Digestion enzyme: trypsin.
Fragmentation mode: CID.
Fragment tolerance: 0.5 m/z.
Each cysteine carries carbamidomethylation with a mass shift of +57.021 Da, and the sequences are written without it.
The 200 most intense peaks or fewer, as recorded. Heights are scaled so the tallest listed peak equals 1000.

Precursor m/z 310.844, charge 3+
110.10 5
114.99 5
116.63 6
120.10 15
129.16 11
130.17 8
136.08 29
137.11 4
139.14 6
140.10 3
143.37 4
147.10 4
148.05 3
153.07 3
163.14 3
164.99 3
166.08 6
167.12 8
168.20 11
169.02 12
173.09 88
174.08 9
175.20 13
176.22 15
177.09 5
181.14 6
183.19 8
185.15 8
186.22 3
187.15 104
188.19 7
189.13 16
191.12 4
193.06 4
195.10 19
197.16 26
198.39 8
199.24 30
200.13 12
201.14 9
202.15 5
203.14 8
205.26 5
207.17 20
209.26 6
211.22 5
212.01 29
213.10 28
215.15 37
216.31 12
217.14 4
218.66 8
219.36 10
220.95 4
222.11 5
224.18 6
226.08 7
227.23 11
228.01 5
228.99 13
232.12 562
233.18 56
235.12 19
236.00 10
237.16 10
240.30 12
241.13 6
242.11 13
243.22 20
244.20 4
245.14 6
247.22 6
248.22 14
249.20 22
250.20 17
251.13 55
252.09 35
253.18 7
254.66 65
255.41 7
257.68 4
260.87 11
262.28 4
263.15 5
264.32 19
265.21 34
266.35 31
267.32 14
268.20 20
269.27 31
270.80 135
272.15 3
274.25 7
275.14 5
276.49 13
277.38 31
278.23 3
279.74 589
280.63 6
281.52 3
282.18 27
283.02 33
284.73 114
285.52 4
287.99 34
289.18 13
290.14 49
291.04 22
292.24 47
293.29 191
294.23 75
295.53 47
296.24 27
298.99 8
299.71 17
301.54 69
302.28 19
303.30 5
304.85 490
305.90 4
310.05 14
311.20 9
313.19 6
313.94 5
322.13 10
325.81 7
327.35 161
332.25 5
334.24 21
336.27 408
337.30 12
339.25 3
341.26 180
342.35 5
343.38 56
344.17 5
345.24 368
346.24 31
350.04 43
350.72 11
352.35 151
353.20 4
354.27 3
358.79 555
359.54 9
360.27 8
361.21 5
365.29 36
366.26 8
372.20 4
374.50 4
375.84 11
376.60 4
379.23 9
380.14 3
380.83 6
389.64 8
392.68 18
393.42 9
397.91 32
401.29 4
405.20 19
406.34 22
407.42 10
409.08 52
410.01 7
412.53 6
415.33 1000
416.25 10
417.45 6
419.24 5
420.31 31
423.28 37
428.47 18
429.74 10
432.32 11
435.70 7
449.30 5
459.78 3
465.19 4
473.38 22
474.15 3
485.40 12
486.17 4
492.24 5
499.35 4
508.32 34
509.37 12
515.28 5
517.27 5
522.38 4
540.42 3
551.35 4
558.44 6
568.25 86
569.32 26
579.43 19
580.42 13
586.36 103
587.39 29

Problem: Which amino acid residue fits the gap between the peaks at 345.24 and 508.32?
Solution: gap=163.08; residue=tyrosine (Y); residue mass=163.06

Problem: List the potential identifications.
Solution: TLHAYLGR (0.99)

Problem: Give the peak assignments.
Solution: 415.33 y7++, 232.12 y2, 358.79 y6++, 304.85 parent-H2O+++, 345.24 y3, 341.26 b6-H2O++, 327.35 y3-H2O, 352.35 b3, 284.73 b5-H2O++, 187.15 a2, 586.36 b5, 173.09 y3++, 568.25 b5-H2O, 423.28 b4, 508.32 y4, 136.08 Y immonium, 587.39 b5 M+1, 569.32 b5-H2O M+1, 509.37 y4 M+1, 353.20 b3 M+1

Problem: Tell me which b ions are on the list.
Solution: b3, b4 and b5.

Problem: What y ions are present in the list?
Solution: y2, y3, y4, y6 and y7.

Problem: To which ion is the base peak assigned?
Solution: The peak at m/z 415.33 comes from y7++, that is, the last 7 residues (LHAYLGR), charge 2+.

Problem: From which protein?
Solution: ATP-dependent helicase/deoxyribonuclease subunit B (addB, A6QFH7), residues 2 to 9.